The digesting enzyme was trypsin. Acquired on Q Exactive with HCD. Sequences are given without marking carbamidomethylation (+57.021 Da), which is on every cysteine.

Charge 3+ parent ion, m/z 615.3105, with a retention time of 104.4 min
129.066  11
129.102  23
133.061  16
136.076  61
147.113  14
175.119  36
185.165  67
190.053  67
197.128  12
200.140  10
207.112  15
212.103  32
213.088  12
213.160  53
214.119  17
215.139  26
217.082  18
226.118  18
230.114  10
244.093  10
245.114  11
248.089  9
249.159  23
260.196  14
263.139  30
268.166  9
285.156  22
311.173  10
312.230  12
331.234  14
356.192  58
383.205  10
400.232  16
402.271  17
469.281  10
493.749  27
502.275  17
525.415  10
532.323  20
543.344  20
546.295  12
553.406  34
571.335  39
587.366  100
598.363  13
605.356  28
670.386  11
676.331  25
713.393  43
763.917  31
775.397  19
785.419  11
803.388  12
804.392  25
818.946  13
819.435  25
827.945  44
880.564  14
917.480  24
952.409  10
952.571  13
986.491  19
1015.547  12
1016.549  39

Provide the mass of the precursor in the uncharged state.
That works out to 1842.910 Da: (m/z − 1.00728) × 3.

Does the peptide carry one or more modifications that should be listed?
Yes; acetylation on the N-terminus and oxidation on M1.

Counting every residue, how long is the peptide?
Number of residues: 15.

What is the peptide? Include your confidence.
(+42.01)-M(+15.99)QTSETRPQLTLPQR
Confidence: highly likely
Alternatives: none in contention

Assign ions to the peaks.
mz,ion
175.119,y1
190.053,b1
383.205,y3-17
400.232,y3
605.356,y10(2+)
713.393,y12(2+)
763.917,y13(2+)
818.946,y14-18(2+)
819.435,y14-17(2+)
827.945,y14(2+)

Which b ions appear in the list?
b1.

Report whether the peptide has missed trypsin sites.
No, none.

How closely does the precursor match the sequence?
Error -8.7 ppm vs. calculated m/z 615.3159.

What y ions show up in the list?
y1, y3, y10, y12, y13 and y14.